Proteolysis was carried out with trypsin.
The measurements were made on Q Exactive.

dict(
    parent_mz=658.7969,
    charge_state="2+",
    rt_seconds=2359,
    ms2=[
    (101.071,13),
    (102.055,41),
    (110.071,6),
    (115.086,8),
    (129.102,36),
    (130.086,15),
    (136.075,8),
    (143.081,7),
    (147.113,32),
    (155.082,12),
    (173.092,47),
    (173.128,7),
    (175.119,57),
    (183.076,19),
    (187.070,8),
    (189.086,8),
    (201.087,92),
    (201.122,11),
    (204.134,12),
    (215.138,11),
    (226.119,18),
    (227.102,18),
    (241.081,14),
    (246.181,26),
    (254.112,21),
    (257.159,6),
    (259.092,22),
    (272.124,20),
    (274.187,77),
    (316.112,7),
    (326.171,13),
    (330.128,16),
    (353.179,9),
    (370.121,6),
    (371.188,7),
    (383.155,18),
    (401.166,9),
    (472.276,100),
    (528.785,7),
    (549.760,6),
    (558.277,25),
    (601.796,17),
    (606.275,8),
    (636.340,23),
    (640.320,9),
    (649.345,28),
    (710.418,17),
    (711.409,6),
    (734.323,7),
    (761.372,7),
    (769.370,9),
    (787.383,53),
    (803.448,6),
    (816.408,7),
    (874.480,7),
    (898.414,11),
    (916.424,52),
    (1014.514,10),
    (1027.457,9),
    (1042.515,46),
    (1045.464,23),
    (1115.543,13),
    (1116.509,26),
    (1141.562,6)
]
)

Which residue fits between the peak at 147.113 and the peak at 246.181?
That is a gap of 99.068, so it matches valine (V) (residue mass 99.068).

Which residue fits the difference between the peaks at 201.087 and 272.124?
A difference of 71.037 is observed; it matches alanine (A), residue mass 71.037.

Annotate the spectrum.
147.113 -> y1 +K, 246.181 -> y2 +V, 472.276 -> y4 +PE, 787.383 -> y7 +EGE, 916.424 -> y8 +E, 1045.464 -> y9 +E, 1116.509 -> y10 +A, 201.087 -> b2 +EA, 272.124 -> b3 +A, 401.166 -> b4 +E, 129.102 -> y1-H2O, 130.086 -> y1-NH3, 769.370 -> y7-H2O, 898.414 -> y8-H2O, 1027.457 -> y9-H2O, 183.076 -> b2-H2O, 254.112 -> b3-H2O, 383.155 -> b4-H2O, 102.055 -> a1, 173.092 -> a2, 115.086 -> AA-CO internal, 143.081 -> AA internal, 187.070 -> EG internal, 227.102 -> EP internal, 241.081 -> EE-H2O internal, 259.092 -> EE internal, 316.112 -> EEG internal, 326.171 -> PEV internal, 330.128 -> AEE internal

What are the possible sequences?
EAAEEEGEPEVK
Assignment confidence: 99%
Lower-ranked matches: n/a

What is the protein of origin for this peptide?
Tyrosyl-DNA phosphodiesterase 2 (TDP2, O95551, Homo sapiens), residues 12 to 23.